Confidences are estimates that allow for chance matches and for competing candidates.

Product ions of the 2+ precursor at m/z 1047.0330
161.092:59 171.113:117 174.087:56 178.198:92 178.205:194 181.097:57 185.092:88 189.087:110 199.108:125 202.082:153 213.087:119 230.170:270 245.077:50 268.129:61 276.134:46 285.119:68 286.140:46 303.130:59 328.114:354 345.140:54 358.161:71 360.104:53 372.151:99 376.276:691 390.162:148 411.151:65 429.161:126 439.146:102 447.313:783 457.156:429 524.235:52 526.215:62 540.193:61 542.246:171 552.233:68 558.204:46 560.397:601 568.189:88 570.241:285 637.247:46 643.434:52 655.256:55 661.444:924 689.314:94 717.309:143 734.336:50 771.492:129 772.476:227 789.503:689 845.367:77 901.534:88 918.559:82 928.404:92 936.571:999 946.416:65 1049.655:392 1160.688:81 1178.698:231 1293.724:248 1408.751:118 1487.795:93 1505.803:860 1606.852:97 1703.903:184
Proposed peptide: TSNSPTPDDELFQTLAK(tmt)
Est. probability: 0.99
Mods: a TMT 6/10/11-plex tag on K17 | Chemical formula: C88[13C]4H146N21[15N]O33 | Theoretical neutral mass: 2092.0527 Da | Precursor error: -0.6 ppm | Backbone bonds with an ion: 15 of 16 | Species: Mus musculus | Measured neutral mass: 2092.051 Da | Order taken from the database: T1-S2
Explained peaks:
161.09  a2
171.11  int. PT-CO
174.09  int. SN-CO
181.10  int. PT-H2O
185.09  int. SP
189.09  b2
199.11  int. PT
202.08  int. SN
213.09  int. PD
230.17  intact tag
245.08  int. DE
268.13  int. SPT-H2O
276.13  int. FQ
285.12  b3-H2O
286.14  int. SPT
303.13  b3
328.11  int. PDD
358.16  int. DEL
360.10  int. DDE
372.15  b4-H2O
376.28  y1
390.16  b4
429.16  int. TPDD
447.31  y2
457.16  int. PDDE
526.22  int. PTPDD
560.40  y3
570.24  int. PDDEL
643.43  y4-H2O
655.26  int. PTPDDE
661.44  y4
717.31  int. PDDELF
771.49  y5-H2O
772.48  y5-NH3
789.50  y5
918.56  y6-H2O
936.57  y6
1049.66  y7
1160.69  y8-H2O
1178.70  y8
1293.72  y9
1408.75  y10
1487.80  y11-H2O
1505.80  y11
1606.85  y12
1703.90  y13

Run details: Material from Mus musculus was analysed. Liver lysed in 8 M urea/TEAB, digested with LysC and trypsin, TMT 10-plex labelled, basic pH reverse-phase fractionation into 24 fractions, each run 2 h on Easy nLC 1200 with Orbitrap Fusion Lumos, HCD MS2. Experimental condition: run type: fraction series; material: liver; genotype: Hlcs floxed; time: 24 h fasted; tmt mix: eGFP-injected control and iCre-injected Hlcs liver knockout; fraction: 19. The protease here was trypsin. Fragmentation was carried out by HCD, with Orbitrap Fusion Lumos as the instrument.